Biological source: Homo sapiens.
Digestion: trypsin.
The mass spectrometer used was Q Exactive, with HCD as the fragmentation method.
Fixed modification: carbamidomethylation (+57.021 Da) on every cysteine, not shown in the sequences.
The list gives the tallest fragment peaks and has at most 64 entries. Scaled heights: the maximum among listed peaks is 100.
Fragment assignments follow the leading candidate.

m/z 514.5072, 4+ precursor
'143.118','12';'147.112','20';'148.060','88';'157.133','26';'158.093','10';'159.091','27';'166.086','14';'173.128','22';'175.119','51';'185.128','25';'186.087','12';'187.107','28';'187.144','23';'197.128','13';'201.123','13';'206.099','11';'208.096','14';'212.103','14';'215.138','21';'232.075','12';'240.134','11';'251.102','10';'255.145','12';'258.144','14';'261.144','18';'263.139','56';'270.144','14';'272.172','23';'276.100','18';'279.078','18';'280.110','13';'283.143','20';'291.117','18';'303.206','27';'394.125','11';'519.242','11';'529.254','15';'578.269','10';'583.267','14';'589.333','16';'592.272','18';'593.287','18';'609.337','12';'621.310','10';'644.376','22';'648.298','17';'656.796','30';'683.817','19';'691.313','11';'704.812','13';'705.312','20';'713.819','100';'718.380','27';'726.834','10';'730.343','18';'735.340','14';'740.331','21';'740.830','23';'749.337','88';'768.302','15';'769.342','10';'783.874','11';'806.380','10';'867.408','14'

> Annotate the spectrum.
148.060 (y1), 261.144 (y2), 593.287 (b5), 730.343 (b6), 867.408 (b7), 592.272 (b10++), 656.796 (b11++), 713.819 (b12++), 749.337 (b13++), 519.242 (b9-H2O++), 583.267 (b10-H2O++), 704.812 (b12-H2O++), 705.312 (b12-NH3++), 740.331 (b13-H2O++), 740.830 (b13-NH3++)

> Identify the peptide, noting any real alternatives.
MPNHLHHSTQENAILAIE
Reliability: 0.99